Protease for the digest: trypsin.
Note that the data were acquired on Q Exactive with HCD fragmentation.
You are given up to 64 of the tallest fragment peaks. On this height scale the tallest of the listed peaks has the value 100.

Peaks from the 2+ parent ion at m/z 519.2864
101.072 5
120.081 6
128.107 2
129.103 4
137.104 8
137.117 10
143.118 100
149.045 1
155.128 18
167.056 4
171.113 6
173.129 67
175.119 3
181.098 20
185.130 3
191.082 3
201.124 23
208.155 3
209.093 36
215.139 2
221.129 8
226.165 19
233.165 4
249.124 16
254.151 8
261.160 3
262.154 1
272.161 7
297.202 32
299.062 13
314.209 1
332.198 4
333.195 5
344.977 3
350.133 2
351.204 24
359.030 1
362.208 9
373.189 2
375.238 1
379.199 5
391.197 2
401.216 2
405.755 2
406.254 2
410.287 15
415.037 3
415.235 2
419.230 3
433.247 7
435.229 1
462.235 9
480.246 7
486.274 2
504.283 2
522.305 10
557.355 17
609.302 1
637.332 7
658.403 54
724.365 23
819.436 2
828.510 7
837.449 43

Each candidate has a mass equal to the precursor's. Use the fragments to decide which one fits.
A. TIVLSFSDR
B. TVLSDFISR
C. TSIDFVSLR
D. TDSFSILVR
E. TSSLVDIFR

Choose B, TVLSDFISR.

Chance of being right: 99%
What each peak is:
173.129	a2
837.449	y7
201.124	b2
724.365	y6
522.305	y4
637.332	y5
120.081	F immonium
175.119	y1
419.230	y7(2+)
350.133	int SDF
819.436	y7-18
375.238	y3
314.209	b3
262.154	y2